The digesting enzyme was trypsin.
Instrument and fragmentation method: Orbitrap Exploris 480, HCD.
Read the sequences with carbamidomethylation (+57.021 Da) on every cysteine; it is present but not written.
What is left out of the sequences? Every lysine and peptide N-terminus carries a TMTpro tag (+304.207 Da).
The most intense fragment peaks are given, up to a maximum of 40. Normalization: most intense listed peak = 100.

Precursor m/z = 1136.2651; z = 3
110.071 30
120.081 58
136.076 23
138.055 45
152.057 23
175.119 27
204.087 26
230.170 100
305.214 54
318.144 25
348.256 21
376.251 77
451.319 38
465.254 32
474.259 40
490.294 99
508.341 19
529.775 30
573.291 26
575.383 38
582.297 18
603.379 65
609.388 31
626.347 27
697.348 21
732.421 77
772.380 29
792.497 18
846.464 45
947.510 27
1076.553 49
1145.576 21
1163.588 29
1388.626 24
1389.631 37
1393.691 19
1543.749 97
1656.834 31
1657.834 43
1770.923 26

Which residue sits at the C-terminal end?
Residue: lysine (K).

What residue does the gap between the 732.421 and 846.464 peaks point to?
A difference of 114.043 is observed; it matches asparagine (N), residue mass 114.043.

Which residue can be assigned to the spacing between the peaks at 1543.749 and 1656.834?
The gap is 113.085, which matches leucine or isoleucine (L/I), residue mass 113.084.

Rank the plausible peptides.
ANIENTESFTLLIIPECNRYDTGK - 99%

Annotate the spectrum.
imm F: 120.081
imm Y: 136.076
intact tag: 305.214
a1: 348.256
b1: 376.251
y1: 451.319
b2: 490.294
y2: 508.341
a3: 575.383
b3: 603.379
y3: 609.388
b4: 732.421
y10++: 772.380
b5: 846.464
b6: 947.510
b7: 1076.553
b8-H2O: 1145.576
b8: 1163.588
b10-H2O: 1393.691
y10: 1543.749
y11: 1656.834
y11 isotope: 1657.834

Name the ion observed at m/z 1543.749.
Identity of m/z 1543.749: y10 - the last 10 residues (PECNRYDTGK), charge 1+.

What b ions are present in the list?
b1, b2, b3, b4, b5, b6, b7 and b8.

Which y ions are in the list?
y1, y2, y3, y10 and y11.